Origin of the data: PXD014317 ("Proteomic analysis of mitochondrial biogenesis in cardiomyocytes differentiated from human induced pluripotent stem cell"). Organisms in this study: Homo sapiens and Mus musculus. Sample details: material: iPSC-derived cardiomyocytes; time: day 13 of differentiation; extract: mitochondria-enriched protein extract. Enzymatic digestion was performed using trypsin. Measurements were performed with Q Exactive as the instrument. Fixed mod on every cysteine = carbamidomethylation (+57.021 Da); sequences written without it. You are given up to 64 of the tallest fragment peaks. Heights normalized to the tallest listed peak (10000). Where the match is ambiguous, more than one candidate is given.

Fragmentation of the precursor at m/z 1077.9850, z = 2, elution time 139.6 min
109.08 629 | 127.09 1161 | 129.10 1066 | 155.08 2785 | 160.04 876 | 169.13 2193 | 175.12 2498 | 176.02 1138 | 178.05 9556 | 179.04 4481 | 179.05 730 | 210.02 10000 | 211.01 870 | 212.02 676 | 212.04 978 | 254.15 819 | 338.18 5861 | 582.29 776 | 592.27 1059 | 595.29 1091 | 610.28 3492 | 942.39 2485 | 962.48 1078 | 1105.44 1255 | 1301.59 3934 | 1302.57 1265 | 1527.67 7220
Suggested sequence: GPVSGTEPEPVYSMEAADYR
Posterior probability: 90%
Also possible: n/a
Chemical formula: C93H139N23O34S
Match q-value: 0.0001
Species: Homo sapiens
Precursor neutral mass: 2153.955 Da
Fragment annotation: 127.09 = a2; 155.08 = b2; 175.12 = y1; 254.15 = b3; 338.18 = y2; 610.28 = b7-H2O; 942.39 = y8; 1301.59 = y11; 1527.67 = y13